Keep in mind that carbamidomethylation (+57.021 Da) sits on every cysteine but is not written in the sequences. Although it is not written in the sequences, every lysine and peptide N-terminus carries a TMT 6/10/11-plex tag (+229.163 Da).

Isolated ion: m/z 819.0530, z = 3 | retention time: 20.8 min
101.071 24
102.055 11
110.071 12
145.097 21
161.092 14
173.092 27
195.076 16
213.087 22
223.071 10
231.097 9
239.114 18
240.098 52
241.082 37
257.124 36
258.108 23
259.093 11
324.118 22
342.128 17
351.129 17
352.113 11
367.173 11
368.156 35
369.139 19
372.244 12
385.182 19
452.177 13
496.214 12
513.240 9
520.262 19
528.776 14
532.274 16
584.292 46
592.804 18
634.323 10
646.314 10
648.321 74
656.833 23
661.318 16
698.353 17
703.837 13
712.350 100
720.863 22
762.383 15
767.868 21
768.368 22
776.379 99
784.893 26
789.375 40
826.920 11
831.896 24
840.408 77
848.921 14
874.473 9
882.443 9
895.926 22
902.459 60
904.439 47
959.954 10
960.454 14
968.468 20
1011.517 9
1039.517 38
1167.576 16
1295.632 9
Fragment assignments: 161.092 = y2+, 372.244 = b2+, 532.274 = b3+, 661.318 = b4+, 789.375 = b5+, 902.459 = b6+, 1039.517 = b7+, 520.262 = b7++, 1167.576 = b8+, 584.292 = b8++, 1295.632 = b9+, 648.321 = b9++, 712.350 = b10++, 776.379 = b11++, 840.408 = b12++, 904.439 = b13++, 968.468 = b14++, 703.837 = b10-NH3++, 767.868 = b11-NH3++, 831.896 = b12-NH3++, 895.926 = b13-NH3++, 959.954 = b14-NH3++, 1011.517 = a7+, 145.097 = int. TA-CO, 173.092 = int. TA, 213.087 = int. ET-H2O, 231.097 = int. ET, 240.098 = int. EQ-H2O, 241.082 = int. EE-H2O, 257.124 = int. QQ, 258.108 = int. EQ, 259.093 = int. EE, 385.182 = int. QQQ, 513.240 = int. QQQQ, 101.071 = imm. Q, 102.055 = imm. E, 110.071 = imm. H, 768.368 = b11-NH3++ iso1, 960.454 = b14-NH3++ iso1
Rank 1: AACEQLHQQQQQQQEETAA
Match confidence: firm, 99%
Modified residues: only the fixed ones | Elemental formula: C96[13C]4H160N31[15N]O38S | Error: -1.0 ppm | Protein: Transcriptional activator protein Pur-alpha (PURA, Q00577) | Protein's organism: Homo sapiens | Observed mass: 2454.137 Da | Termini: one end was not made by the enzyme

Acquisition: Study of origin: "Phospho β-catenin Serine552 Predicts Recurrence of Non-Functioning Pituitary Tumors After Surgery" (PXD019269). Material from Homo sapiens was analysed. Sample details: material: pituitary tumour tissue; clinical group: non-functioning pituitary tumour; extract: TiO2 phosphopeptide enrichment; tmt channels: non-invasive/non-recurrent (126), invasive (127, 129), recurrent (130); fraction: bRPLC fraction 5. Digestion was done with trypsin. Spectra from LTQ Orbitrap, fragmentation method HCD.